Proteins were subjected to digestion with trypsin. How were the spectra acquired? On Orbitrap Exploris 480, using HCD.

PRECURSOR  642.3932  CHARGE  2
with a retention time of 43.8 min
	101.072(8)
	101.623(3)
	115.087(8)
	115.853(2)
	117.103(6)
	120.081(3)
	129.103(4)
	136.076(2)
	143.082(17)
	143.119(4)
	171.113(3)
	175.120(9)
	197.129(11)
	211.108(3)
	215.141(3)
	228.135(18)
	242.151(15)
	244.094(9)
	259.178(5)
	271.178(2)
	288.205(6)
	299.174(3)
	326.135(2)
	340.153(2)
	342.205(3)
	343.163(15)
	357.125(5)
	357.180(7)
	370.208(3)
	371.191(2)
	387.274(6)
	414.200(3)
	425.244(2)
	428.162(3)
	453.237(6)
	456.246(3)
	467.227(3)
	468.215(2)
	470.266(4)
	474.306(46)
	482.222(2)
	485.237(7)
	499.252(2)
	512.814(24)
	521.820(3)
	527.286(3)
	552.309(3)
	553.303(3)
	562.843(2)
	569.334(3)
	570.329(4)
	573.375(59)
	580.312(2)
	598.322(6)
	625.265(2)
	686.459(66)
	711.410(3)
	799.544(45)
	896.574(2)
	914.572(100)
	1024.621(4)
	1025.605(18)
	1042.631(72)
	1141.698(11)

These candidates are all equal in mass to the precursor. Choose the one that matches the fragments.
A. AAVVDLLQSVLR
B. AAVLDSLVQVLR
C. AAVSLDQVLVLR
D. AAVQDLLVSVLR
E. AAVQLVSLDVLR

Answer: D, AAVQDLLVSVLR.

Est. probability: 0.99
Peak assignments: 101.072 [imm(Q)]; 115.087 [a2]; 143.082 [b2]; 143.119 [internal-AV-CO]; 171.113 [internal-AV]; 175.120 [y1]; 228.135 [internal-VQ]; 242.151 [b3]; 244.094 [internal-QD]; 271.178 [y2-NH3]; 288.205 [y2]; 299.174 [internal-AVQ]; 342.205 [internal-DLL]; 343.163 [internal-VQD]; 357.180 [internal-QDL]; 370.208 [b4]; 387.274 [y3]; 414.200 [internal-AVQD]; 456.246 [internal-VQDL]; 467.227 [b5-H2O]; 468.215 [b5-NH3]; 470.266 [internal-QDLL]; 474.306 [y4]; 485.237 [b5]; 512.814 [y9-H2O 2+]; 521.820 [y9 2+]; 562.843 [y10-NH3 2+]; 570.329 [a6]; 573.375 [y5]; 580.312 [b6-H2O]; 598.322 [b6]; 686.459 [y6]; 711.410 [b7]; 799.544 [y7]; 914.572 [y8]; 1024.621 [y9-H2O]; 1025.605 [y9-NH3]; 1042.631 [y9]; 1141.698 [y10]